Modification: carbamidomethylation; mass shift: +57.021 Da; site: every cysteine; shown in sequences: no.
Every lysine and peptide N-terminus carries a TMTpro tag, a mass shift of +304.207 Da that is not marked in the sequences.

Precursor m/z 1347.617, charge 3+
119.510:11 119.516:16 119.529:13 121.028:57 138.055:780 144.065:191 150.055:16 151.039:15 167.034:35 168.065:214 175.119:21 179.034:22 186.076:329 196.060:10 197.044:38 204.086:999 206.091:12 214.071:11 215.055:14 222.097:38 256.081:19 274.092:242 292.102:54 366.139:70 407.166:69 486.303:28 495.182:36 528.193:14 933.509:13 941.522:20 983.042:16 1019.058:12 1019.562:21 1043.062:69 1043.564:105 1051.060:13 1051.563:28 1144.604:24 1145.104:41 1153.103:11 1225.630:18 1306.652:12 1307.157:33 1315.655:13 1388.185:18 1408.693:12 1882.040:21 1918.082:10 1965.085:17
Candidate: unassigned

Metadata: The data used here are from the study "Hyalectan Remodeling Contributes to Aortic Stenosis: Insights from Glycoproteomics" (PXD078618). Sample origin: Homo sapiens. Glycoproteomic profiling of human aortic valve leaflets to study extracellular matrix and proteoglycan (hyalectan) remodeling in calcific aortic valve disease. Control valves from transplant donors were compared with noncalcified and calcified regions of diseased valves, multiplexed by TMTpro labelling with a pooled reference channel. Guanidine HCl extracts of valve leaflets; reduction, alkylation, trypsin/LysC digestion, C18 cleanup, TMTpro 16plex labelling, HILIC-Z glycopeptide enrichment into 16 fractions; nanoLC C18 on Orbitrap Ascend with HCD-alt-EThcD. Sample conditions: material: aortic valve leaflet; extract: guanidine HCl extract, glycopeptide enriched (HILIC-Z); multiplexed groups: control valve, noncalcified and calcified regions of diseased valve, pooled reference. Digestion protease: trypsin. The fragmentation method was HCD, and the measurements were made on Orbitrap Ascend.